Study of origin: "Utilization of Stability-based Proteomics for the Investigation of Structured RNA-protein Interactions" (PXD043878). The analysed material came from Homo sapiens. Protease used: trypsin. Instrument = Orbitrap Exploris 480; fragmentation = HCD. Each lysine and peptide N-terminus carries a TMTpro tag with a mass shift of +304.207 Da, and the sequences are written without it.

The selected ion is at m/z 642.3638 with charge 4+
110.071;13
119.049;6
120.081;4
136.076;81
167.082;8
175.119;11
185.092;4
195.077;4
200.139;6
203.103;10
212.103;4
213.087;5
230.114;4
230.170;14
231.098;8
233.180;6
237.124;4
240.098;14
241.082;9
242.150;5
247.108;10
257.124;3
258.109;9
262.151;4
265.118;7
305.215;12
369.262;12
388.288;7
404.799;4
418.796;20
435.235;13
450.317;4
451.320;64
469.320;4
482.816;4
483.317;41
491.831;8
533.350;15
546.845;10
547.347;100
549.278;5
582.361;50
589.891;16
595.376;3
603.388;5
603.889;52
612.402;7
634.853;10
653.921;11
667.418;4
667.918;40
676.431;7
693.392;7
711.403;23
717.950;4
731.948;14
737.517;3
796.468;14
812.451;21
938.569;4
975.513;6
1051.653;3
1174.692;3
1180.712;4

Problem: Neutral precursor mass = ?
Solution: 2565.426 Da, obtained as 4 × (m/z − 1.00728).

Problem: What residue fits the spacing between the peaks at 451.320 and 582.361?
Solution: For a gap of 131.041, the match is methionine (M), with residue mass 131.040.

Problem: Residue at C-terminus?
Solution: Lysine, written K.

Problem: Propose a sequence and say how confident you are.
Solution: KVEQLQQEYTEMK (prob. 99%)

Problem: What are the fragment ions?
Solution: y1 (451.320), y2 (582.361), y3 (711.403), y4 (812.451), y5 (975.513), b1 (737.517), b1^2 (369.262), b2^2 (418.796), b3^2 (483.317), b4^2 (547.347), b5^2 (603.889), b6^2 (667.918), b7^2 (731.948), b8^2 (796.468), y3-18 (693.392), b5-17^2 (595.376), internal TE-28 (203.103), internal TE-18 (213.087), internal EQ-28 (230.114), internal TE (231.098), internal YT-28 (237.124), internal EQ-18 (240.098), internal QL (242.150), internal YT-18 (247.108), internal QQ (257.124), internal EQ (258.109), internal YT (265.118), Y immonium (136.076), cleaved tag (305.215)

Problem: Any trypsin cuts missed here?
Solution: After K1; 1 in total.

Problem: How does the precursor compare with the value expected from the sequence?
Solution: Error in ppm: -1.3 (calculated m/z 642.3646).

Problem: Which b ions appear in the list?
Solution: b1, b2, b3, b4, b5, b6, b7 and b8.

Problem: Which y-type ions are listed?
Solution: y1, y2, y3, y4 and y5.